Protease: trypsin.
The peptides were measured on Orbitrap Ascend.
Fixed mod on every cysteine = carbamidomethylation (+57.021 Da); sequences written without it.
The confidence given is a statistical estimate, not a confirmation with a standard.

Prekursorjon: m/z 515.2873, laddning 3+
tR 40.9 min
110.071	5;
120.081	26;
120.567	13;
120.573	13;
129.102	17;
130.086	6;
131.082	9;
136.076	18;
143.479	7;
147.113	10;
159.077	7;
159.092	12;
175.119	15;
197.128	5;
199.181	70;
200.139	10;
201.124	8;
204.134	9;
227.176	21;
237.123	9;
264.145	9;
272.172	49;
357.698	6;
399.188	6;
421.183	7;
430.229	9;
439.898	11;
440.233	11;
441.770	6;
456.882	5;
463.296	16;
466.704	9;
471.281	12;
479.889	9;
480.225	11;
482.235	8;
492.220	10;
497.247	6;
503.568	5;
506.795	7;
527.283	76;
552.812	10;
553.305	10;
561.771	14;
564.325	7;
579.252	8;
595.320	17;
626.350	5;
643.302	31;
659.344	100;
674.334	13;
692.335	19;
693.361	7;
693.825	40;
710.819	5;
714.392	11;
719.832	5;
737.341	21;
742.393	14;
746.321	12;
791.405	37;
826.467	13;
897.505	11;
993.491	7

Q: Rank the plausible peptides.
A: LLPDAHASLVPPEGK
Chance of being right: 0.99

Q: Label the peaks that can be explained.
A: H immonium = 110.071 | y1-H2O = 129.102 | y1-NH3 = 130.086 | y1 = 147.113 | a2 = 199.181 | y2 = 204.134 | b2 = 227.176 | y5^2+ = 264.145 | internal PDAH = 421.183 | y4 = 430.229 | y13^3+ = 439.898 | y13^3+ isotope = 440.233 | internal PDAHA = 492.220 | y5 = 527.283 | y11^2+ = 553.305 | internal PDAHAS = 579.252 | y6 = 626.350 | y13^2+ = 659.344 | y8 = 826.467 | y9 = 897.505